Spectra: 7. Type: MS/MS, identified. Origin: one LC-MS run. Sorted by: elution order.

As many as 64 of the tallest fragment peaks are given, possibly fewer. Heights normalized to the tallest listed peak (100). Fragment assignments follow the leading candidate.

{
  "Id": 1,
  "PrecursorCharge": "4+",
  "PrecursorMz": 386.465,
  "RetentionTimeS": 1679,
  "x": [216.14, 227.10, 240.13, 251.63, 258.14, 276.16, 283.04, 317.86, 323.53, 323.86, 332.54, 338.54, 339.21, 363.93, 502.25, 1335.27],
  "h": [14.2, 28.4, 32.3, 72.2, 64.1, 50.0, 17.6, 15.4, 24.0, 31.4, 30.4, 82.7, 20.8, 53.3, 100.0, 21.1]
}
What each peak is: 216.14 [b2]; 227.10 [internal PE]; 251.63 [y4²⁺]; 258.14 [y2-H2O]; 276.16 [y2]; 502.25 [y4]
Sequence: SKEKPKELTPEEK
Conf.: 90%
Molecular formula: C67H115N17O24; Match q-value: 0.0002

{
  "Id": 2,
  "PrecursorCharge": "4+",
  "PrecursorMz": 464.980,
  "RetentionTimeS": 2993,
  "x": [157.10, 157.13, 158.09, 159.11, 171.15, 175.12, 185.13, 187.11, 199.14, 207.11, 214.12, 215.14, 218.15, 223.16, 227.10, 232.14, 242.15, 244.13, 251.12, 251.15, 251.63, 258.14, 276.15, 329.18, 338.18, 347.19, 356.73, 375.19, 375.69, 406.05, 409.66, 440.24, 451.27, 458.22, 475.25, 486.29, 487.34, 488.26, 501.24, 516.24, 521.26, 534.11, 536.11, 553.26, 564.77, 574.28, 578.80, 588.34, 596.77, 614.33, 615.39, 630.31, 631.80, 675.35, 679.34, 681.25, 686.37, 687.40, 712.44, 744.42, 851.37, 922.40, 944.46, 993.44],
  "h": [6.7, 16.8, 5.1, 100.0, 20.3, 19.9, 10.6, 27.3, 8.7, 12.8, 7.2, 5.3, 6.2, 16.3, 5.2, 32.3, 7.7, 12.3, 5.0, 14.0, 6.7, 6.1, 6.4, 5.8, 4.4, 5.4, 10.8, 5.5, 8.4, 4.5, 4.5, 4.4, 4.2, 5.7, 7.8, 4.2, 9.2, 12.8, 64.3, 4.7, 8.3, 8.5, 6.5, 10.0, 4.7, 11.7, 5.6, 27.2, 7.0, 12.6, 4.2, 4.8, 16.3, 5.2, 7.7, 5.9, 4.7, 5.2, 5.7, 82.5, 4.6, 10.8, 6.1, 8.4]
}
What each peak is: 157.13 [a2]; 158.09 [y1-NH3]; 175.12 [y1]; 185.13 [b2]; 214.12 [internal AAA]; 232.14 [y2]; 242.15 [internal AAV]; 251.12 [y5²⁺]; 501.24 [y5]; 614.33 [y6]
Sequence: LAAAVHDQDNAHLPGDGR
Conf.: 90%
Molecular formula: C77H121N27O27; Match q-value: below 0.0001
Probably mixed in: SVGVLQEAK [z=2] - 187.11 [b2]; 218.15 [y2]; 244.13 [b3]; 347.19 [y3]; 475.25 [y4]; 588.34 [y5]; 687.40 [y6]; 744.42 [y7]

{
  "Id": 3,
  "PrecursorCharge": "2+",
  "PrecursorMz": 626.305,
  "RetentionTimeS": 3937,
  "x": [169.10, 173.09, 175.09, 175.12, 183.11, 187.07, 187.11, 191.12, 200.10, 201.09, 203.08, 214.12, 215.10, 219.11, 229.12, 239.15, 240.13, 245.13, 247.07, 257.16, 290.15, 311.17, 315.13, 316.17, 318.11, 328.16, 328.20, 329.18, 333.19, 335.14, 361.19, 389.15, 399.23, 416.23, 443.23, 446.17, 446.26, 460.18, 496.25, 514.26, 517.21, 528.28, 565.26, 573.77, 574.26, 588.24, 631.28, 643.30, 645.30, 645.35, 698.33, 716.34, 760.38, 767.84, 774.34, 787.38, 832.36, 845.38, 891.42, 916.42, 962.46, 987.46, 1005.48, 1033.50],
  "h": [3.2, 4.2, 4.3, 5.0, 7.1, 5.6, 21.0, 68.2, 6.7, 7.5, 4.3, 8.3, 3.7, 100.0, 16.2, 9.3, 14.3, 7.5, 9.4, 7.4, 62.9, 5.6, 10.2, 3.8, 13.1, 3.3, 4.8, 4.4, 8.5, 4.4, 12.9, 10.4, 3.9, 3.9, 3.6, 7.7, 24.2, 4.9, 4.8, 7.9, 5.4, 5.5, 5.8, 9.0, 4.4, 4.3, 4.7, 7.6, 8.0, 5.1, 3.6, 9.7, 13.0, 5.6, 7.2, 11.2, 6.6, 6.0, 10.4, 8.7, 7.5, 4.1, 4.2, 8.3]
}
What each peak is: 173.09 [internal AE-CO]; 175.09 [internal AM-CO]; 187.07 [internal DA]; 191.12 [a2]; 200.10 [internal AQ]; 201.09 [internal AE]; 203.08 [internal AM]; 214.12 [internal AAA]; 219.11 [b2]; 229.12 [y2-H2O]; 247.07 [internal MD]; 257.16 [internal QK]; 290.15 [b3]; 311.17 [internal KAE-H2O]; 315.13 [internal DAQ]; 318.11 [internal AMD]; 328.20 [internal AQK]; 329.18 [internal KAE]; 333.19 [a4]; 361.19 [b4]; 389.15 [internal AAMD]; 399.23 [internal AQKA]; 443.23 [internal DAQK]; 446.17 [internal MDAQ]; 446.26 [y4]; 645.35 [y6]; 760.38 [y7]; 891.42 [y8]; 962.46 [y9]; 1005.48 [b10]; 1033.50 [y10]
Sequence: FAAAMDAQKAEV
Conf.: 99%
Molecular formula: C54H86N14O18S; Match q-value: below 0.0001

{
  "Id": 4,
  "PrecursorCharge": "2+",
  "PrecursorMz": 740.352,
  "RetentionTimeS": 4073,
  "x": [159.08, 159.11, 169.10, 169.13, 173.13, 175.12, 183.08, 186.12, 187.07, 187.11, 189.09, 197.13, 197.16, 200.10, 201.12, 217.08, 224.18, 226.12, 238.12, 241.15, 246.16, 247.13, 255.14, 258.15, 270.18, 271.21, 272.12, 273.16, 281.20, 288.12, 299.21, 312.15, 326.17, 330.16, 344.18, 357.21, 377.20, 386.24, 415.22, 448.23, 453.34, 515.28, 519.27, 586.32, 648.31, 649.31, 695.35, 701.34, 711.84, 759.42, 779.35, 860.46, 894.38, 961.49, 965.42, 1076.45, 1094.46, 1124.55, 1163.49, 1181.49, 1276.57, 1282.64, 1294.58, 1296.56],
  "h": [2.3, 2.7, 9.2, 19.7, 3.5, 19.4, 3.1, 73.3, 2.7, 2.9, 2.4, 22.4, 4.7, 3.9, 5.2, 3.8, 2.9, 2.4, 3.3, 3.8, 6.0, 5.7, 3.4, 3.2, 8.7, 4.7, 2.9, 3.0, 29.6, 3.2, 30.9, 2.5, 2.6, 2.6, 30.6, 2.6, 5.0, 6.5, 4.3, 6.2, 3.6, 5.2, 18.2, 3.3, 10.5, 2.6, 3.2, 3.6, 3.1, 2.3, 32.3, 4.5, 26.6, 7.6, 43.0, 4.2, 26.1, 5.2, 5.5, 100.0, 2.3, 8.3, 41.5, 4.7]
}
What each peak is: 159.08 [internal AD-CO]; 169.10 [b2-NH3]; 173.13 [internal IS-CO]; 175.12 [y1]; 186.12 [b2]; 187.07 [internal AD]; 189.09 [internal SE-CO]; 201.12 [internal IS]; 217.08 [internal SE]; 246.16 [y2]; 271.21 [a3]; 272.12 [internal EAA]; 281.20 [b3-H2O]; 288.12 [internal SEA]; 299.21 [b3]; 312.15 [internal ISE-H2O]; 330.16 [internal ISE]; 377.20 [y3]; 386.24 [b4]; 448.23 [y4]; 515.28 [b5]; 519.27 [y5]; 586.32 [b6]; 648.31 [y6]; 701.34 [b7]; 711.84 [y13²⁺]; 779.35 [y7]; 894.38 [y8]; 965.42 [y9]; 1076.45 [y10-H2O]; 1094.46 [y10]; 1163.49 [y11-H2O]; 1181.49 [y11]; 1276.57 [y12-H2O]; 1294.58 [y12]
Sequence: GKISEADMEAAMAR
Conf.: 99%
Molecular formula: C59H102N18O22S2; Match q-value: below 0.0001

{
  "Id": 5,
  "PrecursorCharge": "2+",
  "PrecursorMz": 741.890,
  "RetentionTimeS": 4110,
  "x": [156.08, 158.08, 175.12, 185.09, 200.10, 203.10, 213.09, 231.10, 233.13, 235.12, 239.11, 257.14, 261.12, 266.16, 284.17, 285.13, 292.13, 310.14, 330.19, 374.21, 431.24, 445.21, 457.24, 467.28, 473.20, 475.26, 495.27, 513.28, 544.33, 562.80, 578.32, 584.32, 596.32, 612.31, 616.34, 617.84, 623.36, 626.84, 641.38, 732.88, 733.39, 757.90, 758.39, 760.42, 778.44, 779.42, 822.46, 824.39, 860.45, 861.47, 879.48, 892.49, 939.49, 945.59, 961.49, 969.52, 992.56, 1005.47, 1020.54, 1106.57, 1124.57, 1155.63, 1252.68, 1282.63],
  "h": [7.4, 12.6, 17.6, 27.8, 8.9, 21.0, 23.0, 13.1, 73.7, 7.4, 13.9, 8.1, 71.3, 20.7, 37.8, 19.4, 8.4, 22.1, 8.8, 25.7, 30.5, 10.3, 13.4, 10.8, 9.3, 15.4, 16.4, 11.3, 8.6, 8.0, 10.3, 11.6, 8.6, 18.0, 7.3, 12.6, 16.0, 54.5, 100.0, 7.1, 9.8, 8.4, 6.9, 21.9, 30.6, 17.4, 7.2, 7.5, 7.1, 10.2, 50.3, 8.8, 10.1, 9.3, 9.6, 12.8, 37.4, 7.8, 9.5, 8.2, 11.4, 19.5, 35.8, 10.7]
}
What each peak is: 203.10 [a2]; 213.09 [b2-H2O]; 231.10 [b2]; 233.13 [internal PY-CO]; 235.12 [internal HP]; 239.11 [internal TH]; 257.14 [internal FH-CO]; 261.12 [internal PY]; 266.16 [y2-H2O]; 284.17 [y2]; 285.13 [internal FH]; 310.14 [b3-H2O]; 374.21 [internal PYL]; 431.24 [y3]; 473.20 [b4-H2O]; 475.26 [internal TPYL]; 495.27 [internal HPIF]; 544.33 [y4]; 578.32 [y9²⁺]; 612.31 [internal PYLTH]; 617.84 [y10-H2O²⁺]; 626.84 [y10²⁺]; 641.38 [y5]; 732.88 [precursor-H2O²⁺]; 733.39 [precursor-H2O²⁺ M+1]; 778.44 [y6]; 824.39 [b7-H2O]; 861.47 [y7-H2O]; 879.48 [y7]; 992.56 [y8]; 1155.63 [y9]; 1252.68 [y10]
Sequence: ETPYLTHPIFHK
Conf.: 99%
Molecular formula: C71H103N17O18; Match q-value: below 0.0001

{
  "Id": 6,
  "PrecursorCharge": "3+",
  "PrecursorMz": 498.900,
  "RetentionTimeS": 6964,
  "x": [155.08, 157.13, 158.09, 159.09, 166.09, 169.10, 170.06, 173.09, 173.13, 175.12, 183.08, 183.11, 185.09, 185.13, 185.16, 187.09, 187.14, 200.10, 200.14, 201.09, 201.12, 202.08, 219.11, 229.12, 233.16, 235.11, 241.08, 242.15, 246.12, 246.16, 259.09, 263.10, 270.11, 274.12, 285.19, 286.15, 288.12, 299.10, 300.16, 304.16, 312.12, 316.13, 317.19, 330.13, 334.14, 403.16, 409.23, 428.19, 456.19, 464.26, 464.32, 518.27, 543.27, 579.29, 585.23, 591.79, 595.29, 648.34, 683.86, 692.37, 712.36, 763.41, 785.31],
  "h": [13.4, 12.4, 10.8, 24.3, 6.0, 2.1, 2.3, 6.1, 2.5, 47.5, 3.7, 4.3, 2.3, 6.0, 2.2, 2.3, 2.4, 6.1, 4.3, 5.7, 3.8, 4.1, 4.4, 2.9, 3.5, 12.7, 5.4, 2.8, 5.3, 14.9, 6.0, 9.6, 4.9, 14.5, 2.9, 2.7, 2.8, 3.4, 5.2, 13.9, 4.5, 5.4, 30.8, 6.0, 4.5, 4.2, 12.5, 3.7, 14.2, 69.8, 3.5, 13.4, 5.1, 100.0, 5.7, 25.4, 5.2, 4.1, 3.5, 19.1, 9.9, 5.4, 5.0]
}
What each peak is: 157.13 [internal AL-CO]; 158.09 [y1-NH3]; 159.09 [W immonium]; 173.09 [a2]; 175.12 [y1]; 183.08 [b2-H2O]; 185.13 [internal AL]; 201.09 [b2]; 201.12 [internal LD-CO]; 219.11 [internal FA]; 229.12 [internal LD]; 235.11 [internal DF-CO]; 241.08 [internal EE-H2O]; 246.12 [internal SW-CO]; 246.16 [y2]; 259.09 [internal EE]; 263.10 [internal DF]; 270.11 [b3-H2O]; 274.12 [internal SW]; 300.16 [y3-NH3]; 312.12 [internal EEA-H2O]; 316.13 [internal WE]; 317.19 [y3]; 330.13 [internal EEA]; 334.14 [internal DFA]; 403.16 [internal SWE]; 456.19 [b4-H2O]; 464.26 [y4]; 579.29 [y5]; 585.23 [b5-H2O]; 595.29 [y10-H2O²⁺]; 692.37 [y6]; 763.41 [y7]; 785.31 [b7-H2O]
Sequence: EASWEEALDFAAR
Conf.: 99%
Molecular formula: C66H95N17O23; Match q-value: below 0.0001

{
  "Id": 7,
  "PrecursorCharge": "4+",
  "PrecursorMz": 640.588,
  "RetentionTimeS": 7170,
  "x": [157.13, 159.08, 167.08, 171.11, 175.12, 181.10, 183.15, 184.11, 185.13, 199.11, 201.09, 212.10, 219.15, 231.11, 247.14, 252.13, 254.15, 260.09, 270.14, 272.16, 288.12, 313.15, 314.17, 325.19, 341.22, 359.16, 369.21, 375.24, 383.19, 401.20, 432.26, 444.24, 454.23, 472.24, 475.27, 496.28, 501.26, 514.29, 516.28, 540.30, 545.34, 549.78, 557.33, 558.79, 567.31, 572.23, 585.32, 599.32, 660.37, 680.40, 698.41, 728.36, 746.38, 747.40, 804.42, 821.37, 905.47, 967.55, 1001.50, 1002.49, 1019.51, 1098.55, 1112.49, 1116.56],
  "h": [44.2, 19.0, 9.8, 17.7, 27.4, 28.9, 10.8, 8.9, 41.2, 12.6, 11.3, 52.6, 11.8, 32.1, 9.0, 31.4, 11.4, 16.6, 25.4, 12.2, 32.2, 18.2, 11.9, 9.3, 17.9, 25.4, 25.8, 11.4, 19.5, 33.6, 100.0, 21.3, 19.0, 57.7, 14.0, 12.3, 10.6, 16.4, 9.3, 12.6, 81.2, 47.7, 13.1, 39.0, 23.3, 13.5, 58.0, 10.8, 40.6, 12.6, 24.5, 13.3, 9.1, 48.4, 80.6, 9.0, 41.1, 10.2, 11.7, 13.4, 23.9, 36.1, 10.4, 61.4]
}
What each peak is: 157.13 [a2]; 159.08 [internal AS]; 171.11 [internal AV]; 175.12 [y1]; 181.10 [internal PT-H2O]; 184.11 [internal PN-CO]; 185.13 [b2]; 199.11 [internal PT]; 201.09 [internal AE]; 212.10 [internal PN]; 219.15 [internal VF-CO]; 247.14 [internal VF]; 252.13 [internal PTA-H2O]; 254.15 [b3-H2O]; 260.09 [internal GSD]; 270.14 [internal PTA]; 272.16 [b3]; 288.12 [internal SAE]; 313.15 [internal PNT]; 325.19 [b4-H2O]; 359.16 [internal ASAE]; 369.21 [internal PTAV]; 375.24 [y3]; 401.20 [internal SAEI]; 432.26 [y4]; 454.23 [b5-H2O]; 472.24 [b5]; 501.26 [y10-H2O²⁺]; 516.28 [internal PTAVF]; 545.34 [y5]; 549.78 [y11-H2O²⁺]; 557.33 [a6]; 558.79 [y11²⁺]; 567.31 [b6-H2O]; 572.23 [internal PNTGSD]; 585.32 [b6]; 660.37 [y6]; 680.40 [b7-H2O]; 698.41 [b7]; 747.40 [y7]; 804.42 [y8]; 905.47 [y9]; 967.55 [b10]; 1001.50 [y10-H2O]; 1002.49 [y10-H2O M+1]; 1019.51 [y10]; 1098.55 [y11-H2O]; 1116.56 [y11]
Sequence: IASAEILPTAVFTEPNTGSDLGSLR
Conf.: 99%
Molecular formula: C112H183N29O39; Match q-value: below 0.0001

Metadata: Species listed for the study: Alteromonas macleodii and Ruegeria pomeroyi DSS-3. Conditions of this sample: strain: DSS-3; material: cells; medium: acetate. Peptides were generated by digestion with trypsin. Mass spectrometer: Orbitrap Fusion.